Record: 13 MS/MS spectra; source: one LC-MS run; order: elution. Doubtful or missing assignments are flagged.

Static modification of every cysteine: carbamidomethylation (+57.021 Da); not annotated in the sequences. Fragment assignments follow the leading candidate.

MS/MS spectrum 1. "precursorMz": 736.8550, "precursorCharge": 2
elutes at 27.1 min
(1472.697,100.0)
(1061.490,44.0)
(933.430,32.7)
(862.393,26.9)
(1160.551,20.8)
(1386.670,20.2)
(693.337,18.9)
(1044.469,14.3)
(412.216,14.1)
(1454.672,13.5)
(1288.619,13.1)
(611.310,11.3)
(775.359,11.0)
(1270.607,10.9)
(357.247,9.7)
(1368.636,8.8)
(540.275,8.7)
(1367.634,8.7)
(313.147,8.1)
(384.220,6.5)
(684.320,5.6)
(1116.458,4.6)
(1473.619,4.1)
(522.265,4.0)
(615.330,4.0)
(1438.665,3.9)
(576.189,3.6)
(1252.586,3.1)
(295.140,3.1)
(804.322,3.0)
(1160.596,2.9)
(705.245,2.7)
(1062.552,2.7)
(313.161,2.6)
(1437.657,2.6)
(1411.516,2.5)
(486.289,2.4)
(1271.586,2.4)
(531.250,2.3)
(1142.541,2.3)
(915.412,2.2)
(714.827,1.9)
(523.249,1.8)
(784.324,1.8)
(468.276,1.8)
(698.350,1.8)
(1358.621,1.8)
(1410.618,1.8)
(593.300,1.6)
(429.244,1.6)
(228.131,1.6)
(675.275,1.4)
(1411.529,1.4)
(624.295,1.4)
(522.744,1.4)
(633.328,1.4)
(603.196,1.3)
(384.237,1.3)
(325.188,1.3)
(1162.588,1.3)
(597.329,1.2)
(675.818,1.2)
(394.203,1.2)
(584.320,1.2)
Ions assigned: y3 357.247, y4 486.289, y5 615.330, y6 775.359, y7 862.393, y8 933.430, y9 1061.490, y9^2+ 531.250, y10 1160.551, y11 1288.619, y12^2+ 693.337, b3 313.147, b4 412.216, b5 540.275, b6 611.310, b7 698.350, b10 1116.458, y4-H2O 468.276, y5-H2O 597.329, y8-H2O 915.412, y9-NH3 1044.469, y10-H2O 1142.541, y11-H2O 1270.607, y11-NH3 1271.586, y12-NH3 1368.636, b3-H2O 295.140, b4-H2O 394.203, b5-H2O 522.265, b5-NH3 523.249, b6-H2O 593.300, a4 384.220, precursor 1472.697, int(PQV) 325.188
Best candidate: SPQVQASCEEPLK
Certainty: 0.99
Other contenders: none close
Theoretical neutral mass: 1471.6977 Da; Backbone bonds with an ion: 10 of 12; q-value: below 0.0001; Protein: Latexin (lxn, A0A8C9YF81); Measured neutral mass: 1471.695 Da

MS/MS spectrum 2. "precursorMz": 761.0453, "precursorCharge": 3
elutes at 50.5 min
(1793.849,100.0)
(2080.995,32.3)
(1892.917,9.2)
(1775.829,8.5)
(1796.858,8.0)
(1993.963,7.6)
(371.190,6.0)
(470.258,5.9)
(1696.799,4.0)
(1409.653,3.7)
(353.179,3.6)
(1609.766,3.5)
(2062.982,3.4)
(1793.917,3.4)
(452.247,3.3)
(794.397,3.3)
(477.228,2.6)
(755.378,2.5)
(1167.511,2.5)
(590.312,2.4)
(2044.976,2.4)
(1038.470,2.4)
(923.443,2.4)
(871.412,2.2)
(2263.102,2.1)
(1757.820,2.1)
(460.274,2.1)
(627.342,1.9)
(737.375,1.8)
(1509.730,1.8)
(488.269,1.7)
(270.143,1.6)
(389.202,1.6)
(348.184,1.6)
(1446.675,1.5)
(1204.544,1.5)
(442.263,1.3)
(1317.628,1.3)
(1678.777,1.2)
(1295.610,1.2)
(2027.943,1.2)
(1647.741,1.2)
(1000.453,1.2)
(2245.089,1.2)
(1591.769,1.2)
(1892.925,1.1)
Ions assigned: y3 348.184, y4 477.228, y5 590.312, y6 737.375, y7 794.397, y8 923.443, y9 1038.470, y10 1167.511, y11 1295.610, y12 1409.653, y14 1609.766, y15 1696.799, y16 1793.849, y17 1892.925, y18 1993.963, y19 2080.995, b4 389.202, b5 488.269, y15-H2O 1678.777, y16-H2O 1775.829, y19-H2O 2062.982, b3-H2O 270.143, b4-H2O 371.190, b5-H2O 470.258, a5 460.274, int(PSTVNK) 627.342
Best candidate: SLSTVPSTVNKEDEGFIESNK
Certainty: 0.99
Other contenders: none close
Theoretical neutral mass: 2280.1121 Da; Backbone bonds with an ion: 16 of 20; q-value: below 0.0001; Protein: Hephaestin (cp, A0A8C9YR00); Measured neutral mass: 2280.114 Da

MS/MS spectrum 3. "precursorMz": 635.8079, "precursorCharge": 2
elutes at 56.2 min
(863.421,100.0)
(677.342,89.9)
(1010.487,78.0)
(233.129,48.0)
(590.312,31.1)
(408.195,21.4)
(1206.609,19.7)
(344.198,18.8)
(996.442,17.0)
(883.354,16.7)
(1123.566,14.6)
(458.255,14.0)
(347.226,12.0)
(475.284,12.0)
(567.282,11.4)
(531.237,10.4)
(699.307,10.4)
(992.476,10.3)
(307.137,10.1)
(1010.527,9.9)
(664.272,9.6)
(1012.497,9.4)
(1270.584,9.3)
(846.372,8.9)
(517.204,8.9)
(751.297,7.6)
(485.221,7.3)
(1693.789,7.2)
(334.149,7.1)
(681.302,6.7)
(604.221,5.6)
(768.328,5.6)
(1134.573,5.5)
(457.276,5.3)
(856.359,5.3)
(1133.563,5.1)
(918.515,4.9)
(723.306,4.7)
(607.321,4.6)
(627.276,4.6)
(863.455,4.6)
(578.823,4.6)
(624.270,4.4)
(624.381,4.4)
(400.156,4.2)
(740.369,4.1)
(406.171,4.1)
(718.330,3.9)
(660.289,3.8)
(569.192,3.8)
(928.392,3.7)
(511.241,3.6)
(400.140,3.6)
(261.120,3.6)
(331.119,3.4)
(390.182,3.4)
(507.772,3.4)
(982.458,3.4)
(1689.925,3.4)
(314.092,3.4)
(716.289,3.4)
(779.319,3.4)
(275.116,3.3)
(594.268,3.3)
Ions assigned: y3 347.226, y4 475.284, y5 590.312, y6 677.342, y7 863.421, y8 1010.487, y9 1123.566, b3 408.195, b4 594.268, b5 681.302, y4-H2O 457.276, y4-NH3 458.255, y8-H2O 992.476, b3-H2O 390.182, a2 233.129, int(WSDQ) 517.204
Best candidate: M[Oxidation]IFWSDQSLK
Certainty: 0.99
Other contenders: none close
Theoretical neutral mass: 1269.6064 Da; Backbone bonds with an ion: 7 of 9; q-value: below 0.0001; Protein: Low-density lipoprotein receptor-like (ldlrb, A0A8D0DDB6); Measured neutral mass: 1269.601 Da

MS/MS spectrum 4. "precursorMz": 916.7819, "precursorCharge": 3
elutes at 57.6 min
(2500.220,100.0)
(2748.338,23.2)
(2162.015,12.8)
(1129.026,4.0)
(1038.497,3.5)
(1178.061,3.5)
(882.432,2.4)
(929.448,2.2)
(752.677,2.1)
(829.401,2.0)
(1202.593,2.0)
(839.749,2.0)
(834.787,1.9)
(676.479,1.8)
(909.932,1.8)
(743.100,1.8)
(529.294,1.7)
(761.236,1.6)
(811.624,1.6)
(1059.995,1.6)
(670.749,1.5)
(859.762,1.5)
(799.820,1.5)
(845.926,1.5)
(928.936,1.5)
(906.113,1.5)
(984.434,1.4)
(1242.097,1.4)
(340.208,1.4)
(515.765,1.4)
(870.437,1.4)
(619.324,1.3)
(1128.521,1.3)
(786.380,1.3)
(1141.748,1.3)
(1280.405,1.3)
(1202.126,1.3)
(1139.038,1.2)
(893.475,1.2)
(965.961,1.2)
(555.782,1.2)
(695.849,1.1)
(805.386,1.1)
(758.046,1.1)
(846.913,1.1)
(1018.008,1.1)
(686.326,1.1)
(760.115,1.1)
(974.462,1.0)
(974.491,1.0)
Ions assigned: y5 529.294, y12^2+ 695.849, y14^2+ 845.926, y16^2+ 909.932, y19 2162.015, y22 2500.220, b16^2+ 928.936, b18^2+ 1059.995, y20-H2O^2+ 1129.026, y22-NH3^2+ 1242.097, precursor 2748.338
Best candidate: TFPQLSQQGAYHPYTHVYTPADVK
Certainty: 0.90
Other contenders: none close
Theoretical neutral mass: 2747.3344 Da; Backbone bonds with an ion: 8 of 23; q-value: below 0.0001; Protein: Beta-hexosaminidase (hexb, A0A8D0AI13); Measured neutral mass: 2747.324 Da

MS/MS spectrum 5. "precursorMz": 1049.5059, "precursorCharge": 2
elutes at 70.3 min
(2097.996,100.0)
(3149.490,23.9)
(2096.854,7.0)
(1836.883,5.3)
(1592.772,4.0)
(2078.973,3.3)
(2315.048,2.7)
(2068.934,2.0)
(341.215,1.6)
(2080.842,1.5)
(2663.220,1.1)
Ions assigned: y3 341.215, y15 1592.772, y17 1836.883, precursor 2097.996
Best candidate: FNPFPDHGFQVDAVDAPPK
Certainty: 0.60
Other contenders: none close
Measured neutral mass: 2096.997 Da

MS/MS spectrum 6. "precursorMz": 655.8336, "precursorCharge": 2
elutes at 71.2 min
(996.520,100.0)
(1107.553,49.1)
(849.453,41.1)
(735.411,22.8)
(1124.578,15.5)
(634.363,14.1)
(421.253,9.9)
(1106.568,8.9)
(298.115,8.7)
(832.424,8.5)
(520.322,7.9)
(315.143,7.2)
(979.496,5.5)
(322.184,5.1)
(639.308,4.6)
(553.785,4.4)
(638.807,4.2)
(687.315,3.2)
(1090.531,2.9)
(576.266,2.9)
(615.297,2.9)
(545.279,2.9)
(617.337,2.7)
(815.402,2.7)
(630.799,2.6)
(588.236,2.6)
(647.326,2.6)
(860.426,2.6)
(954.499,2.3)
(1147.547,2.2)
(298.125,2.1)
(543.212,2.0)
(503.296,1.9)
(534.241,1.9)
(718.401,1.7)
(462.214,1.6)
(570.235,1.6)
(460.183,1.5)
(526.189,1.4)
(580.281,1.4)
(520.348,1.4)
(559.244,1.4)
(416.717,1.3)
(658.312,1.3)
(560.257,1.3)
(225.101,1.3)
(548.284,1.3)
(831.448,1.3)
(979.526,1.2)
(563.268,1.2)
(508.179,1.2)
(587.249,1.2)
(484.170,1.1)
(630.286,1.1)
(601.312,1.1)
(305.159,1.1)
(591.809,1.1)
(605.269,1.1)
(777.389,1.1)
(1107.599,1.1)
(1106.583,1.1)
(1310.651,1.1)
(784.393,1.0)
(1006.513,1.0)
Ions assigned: y2 322.184, y3 421.253, y4 520.322, y5 634.363, y6 735.411, y7 849.453, y8 996.520, y9 1124.578, b2 315.143, b3 462.214, y2-NH3 305.159, y4-NH3 503.296, y5-NH3 617.337, y7-H2O 831.448, y7-NH3 832.424, y7-NH3^2+ 416.717, y8-NH3 979.496, y9-H2O 1106.568, y9-NH3 1107.553, y9-H2O^2+ 553.785, b2-NH3 298.115, precursor 1310.651
Best candidate: WQFNTNVVFR
Certainty: 0.99
Other contenders: none close
Theoretical neutral mass: 1309.6568 Da; Backbone bonds with an ion: 8 of 9; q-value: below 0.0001; Protein: Biotinidase (LOC116066871, A0A8C9ZR97); Measured neutral mass: 1309.653 Da

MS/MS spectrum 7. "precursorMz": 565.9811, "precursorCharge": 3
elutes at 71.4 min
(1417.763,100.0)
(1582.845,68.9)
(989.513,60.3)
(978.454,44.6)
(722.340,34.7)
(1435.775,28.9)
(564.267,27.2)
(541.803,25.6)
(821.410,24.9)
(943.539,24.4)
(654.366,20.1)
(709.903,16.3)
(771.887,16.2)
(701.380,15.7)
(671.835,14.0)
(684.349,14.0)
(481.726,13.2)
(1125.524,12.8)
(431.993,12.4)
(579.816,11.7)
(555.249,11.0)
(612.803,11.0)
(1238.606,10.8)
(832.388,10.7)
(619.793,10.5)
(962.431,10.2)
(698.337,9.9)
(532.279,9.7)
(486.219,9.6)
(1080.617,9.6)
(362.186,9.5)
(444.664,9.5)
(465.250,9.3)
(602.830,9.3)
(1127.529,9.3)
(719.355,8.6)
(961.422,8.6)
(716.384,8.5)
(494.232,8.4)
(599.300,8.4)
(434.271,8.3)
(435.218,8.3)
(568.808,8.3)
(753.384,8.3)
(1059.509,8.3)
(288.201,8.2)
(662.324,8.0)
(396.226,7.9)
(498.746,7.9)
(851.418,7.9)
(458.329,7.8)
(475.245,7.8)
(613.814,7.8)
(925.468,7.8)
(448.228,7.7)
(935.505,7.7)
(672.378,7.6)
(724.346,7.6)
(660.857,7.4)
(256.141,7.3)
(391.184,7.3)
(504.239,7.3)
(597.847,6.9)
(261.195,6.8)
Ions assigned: y4 458.329, y9 943.539, y12^2+ 654.366, y13 1435.775, y14 1582.845, b11 1238.606, y13-H2O 1417.763
Best candidate: LFQNLHGALDEVVLK
Certainty: 0.90
Other contenders: none close
Theoretical neutral mass: 1694.9356 Da; Backbone bonds with an ion: 5 of 14; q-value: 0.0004; Measured neutral mass: 1694.921 Da

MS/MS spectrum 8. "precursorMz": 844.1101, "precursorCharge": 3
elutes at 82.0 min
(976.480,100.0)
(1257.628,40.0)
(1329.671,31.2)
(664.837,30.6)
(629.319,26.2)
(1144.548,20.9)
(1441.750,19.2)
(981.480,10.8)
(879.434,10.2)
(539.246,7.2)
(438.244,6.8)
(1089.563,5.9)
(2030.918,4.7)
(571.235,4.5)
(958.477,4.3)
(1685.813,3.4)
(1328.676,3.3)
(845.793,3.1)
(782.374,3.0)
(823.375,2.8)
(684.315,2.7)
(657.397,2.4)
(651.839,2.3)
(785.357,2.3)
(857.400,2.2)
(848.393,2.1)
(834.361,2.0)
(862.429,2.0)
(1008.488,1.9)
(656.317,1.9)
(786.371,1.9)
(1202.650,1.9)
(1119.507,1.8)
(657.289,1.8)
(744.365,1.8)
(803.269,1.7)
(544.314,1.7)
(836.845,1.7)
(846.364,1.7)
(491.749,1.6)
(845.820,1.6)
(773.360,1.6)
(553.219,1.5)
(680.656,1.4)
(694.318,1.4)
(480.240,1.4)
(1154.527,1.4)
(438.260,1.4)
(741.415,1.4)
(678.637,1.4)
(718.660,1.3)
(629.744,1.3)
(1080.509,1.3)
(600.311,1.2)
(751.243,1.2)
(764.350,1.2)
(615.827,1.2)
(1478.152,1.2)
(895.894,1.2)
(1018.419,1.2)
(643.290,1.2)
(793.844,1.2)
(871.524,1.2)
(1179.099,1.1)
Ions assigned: y4 438.244, y8 782.374, y9 879.434, y10 976.480, y11 1089.563, y12 1202.650, b6 571.235, b7 684.315, b8 785.357, b10 981.480, b11 1144.548, b12 1257.628, b13 1328.676, b14 1441.750, y10-H2O 958.477, b6-H2O 553.219, a7 656.317, int(PPGATD) 539.246, int(PVYLA) 544.314, int(PVYLAL) 657.397
Best candidate: SPEEGAITPVYLALLPPGATDPHGK
Certainty: 0.98
Other contenders: none close
Theoretical neutral mass: 2529.3115 Da; Backbone bonds with an ion: 12 of 24; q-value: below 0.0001; Protein: carbonyl reductase (NADPH) (cbr1, A0A8C9YDL9); Measured neutral mass: 2529.308 Da

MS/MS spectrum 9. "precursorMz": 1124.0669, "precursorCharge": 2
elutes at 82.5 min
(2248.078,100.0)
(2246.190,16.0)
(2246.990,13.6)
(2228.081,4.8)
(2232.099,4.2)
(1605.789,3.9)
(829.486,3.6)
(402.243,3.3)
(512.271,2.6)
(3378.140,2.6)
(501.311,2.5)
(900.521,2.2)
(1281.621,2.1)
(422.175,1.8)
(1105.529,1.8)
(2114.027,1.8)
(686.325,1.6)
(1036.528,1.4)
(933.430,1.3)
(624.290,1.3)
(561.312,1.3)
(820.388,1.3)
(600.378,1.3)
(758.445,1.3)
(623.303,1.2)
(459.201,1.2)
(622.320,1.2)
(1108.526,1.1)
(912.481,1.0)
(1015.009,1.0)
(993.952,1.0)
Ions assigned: y4 402.243, y5 501.311, y6 600.378, y8 758.445, y9 829.486, y10 900.521, y21^2+ 1015.009
Best candidate: AFLEVNEEGSEAAAASAVVAVGR
Certainty: 0.90
Other contenders: none close
Theoretical neutral mass: 2246.1179 Da; Backbone bonds with an ion: 7 of 22; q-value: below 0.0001; Protein: Antithrombin-III (serpinc1, A0A8D0D527); Measured neutral mass: 2246.119 Da

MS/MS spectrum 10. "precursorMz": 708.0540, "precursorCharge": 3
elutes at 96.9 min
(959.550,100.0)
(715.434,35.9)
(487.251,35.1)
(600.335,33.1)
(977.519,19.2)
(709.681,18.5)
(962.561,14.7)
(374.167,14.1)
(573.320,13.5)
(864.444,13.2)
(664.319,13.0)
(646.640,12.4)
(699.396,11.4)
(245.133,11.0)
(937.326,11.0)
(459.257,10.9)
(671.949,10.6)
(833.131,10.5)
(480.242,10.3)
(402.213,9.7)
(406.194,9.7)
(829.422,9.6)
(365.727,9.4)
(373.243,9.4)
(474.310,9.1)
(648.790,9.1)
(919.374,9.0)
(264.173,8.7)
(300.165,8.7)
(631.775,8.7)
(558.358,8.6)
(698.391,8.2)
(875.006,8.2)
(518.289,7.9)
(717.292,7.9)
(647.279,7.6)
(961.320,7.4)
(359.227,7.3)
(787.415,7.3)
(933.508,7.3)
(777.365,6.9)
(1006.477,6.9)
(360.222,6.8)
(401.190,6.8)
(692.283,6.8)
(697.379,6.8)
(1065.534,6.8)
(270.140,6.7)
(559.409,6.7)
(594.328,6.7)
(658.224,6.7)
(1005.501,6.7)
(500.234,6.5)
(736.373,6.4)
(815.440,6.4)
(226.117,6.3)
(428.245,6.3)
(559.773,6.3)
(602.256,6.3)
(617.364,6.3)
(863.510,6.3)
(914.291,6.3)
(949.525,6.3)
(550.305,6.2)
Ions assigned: y3 360.222, y6 715.434, y8 959.550, y9^2+ 573.320, b6 664.319, b8 864.444, b9 977.519, y6-NH3 698.391, a9 949.525, int(PFE) 374.167, int(PFEI) 487.251, int(PFEIL) 600.335
Best candidate: GKEYVSSLLWPFEILVNK
Certainty: 0.90
Other contenders: none close
Theoretical neutral mass: 2121.1510 Da; Backbone bonds with an ion: 6 of 17; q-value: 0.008; Protein: Natterin-3-like (LOC116054306, A0A8C9Z4G4); Measured neutral mass: 2121.140 Da

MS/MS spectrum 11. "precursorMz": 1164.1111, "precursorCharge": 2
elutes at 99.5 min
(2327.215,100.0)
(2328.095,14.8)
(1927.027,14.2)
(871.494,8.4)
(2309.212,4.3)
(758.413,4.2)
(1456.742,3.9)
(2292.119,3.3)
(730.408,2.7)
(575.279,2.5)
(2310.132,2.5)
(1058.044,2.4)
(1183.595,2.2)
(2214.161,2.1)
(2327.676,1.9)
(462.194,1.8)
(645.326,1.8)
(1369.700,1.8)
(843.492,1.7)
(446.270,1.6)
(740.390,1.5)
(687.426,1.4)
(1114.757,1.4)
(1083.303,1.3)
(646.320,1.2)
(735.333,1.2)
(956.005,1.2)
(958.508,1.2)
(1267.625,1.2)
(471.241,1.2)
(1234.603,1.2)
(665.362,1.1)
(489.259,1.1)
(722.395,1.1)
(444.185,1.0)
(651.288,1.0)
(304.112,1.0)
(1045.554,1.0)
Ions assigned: y10 1183.595, y12 1369.700, y13 1456.742, y17 1927.027, y20 2214.161, b6 645.326, b7 758.413, b8 871.494, b9 958.508, b10 1045.554, b7-H2O 740.390, a7 730.408, a8 843.492, precursor 2327.215
Best candidate: ITGEPFLLSSVQTDLFSFGLR
Certainty: 0.90
Other contenders: none close
Theoretical neutral mass: 2326.2209 Da; Backbone bonds with an ion: 8 of 20; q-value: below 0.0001; Protein: Very low-density lipoprotein receptor-like (lrp13, A0A8C9ZWA4); Measured neutral mass: 2326.208 Da

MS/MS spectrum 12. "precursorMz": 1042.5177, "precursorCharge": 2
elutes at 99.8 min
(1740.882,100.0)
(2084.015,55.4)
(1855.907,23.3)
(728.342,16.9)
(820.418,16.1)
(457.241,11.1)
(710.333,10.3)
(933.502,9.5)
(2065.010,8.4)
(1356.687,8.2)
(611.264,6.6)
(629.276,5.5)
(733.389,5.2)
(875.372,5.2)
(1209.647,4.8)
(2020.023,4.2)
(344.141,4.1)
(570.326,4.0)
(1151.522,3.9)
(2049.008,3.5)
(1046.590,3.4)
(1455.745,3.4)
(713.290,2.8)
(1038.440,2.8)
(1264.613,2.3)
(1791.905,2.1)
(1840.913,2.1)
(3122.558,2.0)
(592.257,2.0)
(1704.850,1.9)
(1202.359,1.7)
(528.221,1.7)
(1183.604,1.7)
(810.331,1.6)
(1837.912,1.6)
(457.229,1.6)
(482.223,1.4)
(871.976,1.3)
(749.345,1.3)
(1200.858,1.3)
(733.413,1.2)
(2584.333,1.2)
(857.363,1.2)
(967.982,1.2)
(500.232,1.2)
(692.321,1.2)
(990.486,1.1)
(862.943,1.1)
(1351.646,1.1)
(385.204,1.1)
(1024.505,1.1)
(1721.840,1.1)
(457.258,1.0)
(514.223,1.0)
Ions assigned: y3 457.241, y4 570.326, y5 733.389, y6 820.418, y7 933.502, y8 1046.590, y9 1209.647, y10 1356.687, y11 1455.745, y14 1740.882, y15 1855.907, b3 344.141, b5 528.221, b6 629.276, b7 728.342, b8 875.372, b9 1038.440, b10 1151.522, b11 1264.613, b12 1351.646, y15-CH4SO 1791.905, y15-H2O 1837.912, b6-H2O 611.264, b7-H2O 710.333, b8-H2O 857.363, a5 500.232, precursor 2084.015, int(PSTV) 385.204
Best candidate: DLDPSTVM[Oxidation]YLISYIYFK
Certainty: 0.99
Other contenders: none close
Theoretical neutral mass: 2083.0224 Da; Backbone bonds with an ion: 12 of 16; Measured neutral mass: 2083.021 Da

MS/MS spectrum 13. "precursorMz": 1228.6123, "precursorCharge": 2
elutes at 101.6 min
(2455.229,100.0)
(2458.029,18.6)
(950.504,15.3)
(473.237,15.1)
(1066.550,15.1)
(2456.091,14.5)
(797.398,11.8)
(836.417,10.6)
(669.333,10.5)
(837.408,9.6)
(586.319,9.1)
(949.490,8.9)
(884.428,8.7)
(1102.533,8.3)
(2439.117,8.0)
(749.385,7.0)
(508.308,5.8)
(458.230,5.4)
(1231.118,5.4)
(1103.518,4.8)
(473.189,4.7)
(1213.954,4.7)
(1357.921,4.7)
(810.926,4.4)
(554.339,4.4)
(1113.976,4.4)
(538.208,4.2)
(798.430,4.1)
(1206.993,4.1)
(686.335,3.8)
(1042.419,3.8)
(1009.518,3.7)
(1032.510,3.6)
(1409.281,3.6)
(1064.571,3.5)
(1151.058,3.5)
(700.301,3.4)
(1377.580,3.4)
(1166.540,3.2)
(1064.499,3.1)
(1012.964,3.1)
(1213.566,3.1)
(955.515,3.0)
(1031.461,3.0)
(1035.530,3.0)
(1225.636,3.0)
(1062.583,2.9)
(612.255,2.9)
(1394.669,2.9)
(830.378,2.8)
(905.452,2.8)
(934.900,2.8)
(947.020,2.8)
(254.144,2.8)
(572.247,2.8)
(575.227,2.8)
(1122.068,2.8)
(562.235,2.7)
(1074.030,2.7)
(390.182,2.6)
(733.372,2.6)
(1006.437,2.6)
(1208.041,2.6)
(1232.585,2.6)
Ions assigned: y3 473.237, y4 586.319, y5 749.385, y6 836.417, y7 949.490, y8 1062.583, y9 1225.636, b12 1394.669, b11-H2O 1213.566
Best candidate: LVEDLDQSTVMYLISYIYYK
Certainty: 0.90
Other contenders: none close
Theoretical neutral mass: 2455.2233 Da; Backbone bonds with an ion: 7 of 19; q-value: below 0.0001; Protein: Thyroxine-binding globulin (LOC116057271, A0A8D0DH66); Measured neutral mass: 2455.210 Da

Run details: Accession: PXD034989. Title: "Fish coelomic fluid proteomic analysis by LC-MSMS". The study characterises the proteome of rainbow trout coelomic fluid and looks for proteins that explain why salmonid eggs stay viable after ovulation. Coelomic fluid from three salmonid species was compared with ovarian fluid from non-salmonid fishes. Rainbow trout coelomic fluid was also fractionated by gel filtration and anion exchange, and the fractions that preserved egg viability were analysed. The protein sample was treated with trypsin for digestion. Measured on timsTOF Pro.